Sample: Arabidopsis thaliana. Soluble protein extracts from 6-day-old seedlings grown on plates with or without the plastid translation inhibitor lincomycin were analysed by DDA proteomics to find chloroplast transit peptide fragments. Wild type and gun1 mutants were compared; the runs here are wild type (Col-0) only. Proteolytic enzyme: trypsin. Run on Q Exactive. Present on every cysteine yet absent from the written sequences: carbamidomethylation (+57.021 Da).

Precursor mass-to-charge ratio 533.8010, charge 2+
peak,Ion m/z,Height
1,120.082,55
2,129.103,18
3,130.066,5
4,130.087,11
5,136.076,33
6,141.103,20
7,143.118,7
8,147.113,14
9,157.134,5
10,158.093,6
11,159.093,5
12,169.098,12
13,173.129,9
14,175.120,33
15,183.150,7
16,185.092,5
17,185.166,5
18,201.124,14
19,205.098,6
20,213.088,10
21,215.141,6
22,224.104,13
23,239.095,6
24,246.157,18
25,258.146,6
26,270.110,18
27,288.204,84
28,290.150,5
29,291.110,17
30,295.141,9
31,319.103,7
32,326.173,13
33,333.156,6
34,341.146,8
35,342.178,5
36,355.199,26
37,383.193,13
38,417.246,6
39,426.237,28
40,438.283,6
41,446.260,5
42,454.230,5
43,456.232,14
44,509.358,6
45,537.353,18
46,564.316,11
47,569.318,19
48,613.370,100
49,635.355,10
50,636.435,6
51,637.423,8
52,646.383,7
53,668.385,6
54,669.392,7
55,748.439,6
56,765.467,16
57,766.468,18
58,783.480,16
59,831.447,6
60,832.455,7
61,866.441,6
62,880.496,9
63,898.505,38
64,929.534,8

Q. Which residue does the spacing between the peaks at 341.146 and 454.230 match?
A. Spacing 113.084 -> leucine or isoleucine (L/I), residue mass 113.084.

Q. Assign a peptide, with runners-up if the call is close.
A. APS[Formyl]GLPIDLR (good, 90%)

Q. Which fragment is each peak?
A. 175.120 y1, 288.204 y2, 613.370 y5, 783.480 y7, 898.505 y8, 169.098 b2, 341.146 b4, 454.230 b5, 158.093 y1-NH3, 765.467 y7-H2O, 880.496 y8-H2O, 141.103 a2, 426.237 a5, 270.110 int(PS[Formyl]G), 326.173 int(PID), 383.193 int(PS[Formyl]GL)

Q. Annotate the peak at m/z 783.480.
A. It is y7 at m/z 783.480: the last 7 residues (GLPIDLR), charge 1+.

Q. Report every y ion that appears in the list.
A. y1, y2, y5, y7 and y8.

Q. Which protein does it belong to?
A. Enoyl-[acyl-carrier-protein] reductase [NADH], chloroplastic (MOD1, Q9SLA8), residues 84 to 93 (other genes whose proteins hold it: 1).

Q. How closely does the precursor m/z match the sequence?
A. With a calculated m/z of 533.7982, the error comes to +5.2 ppm.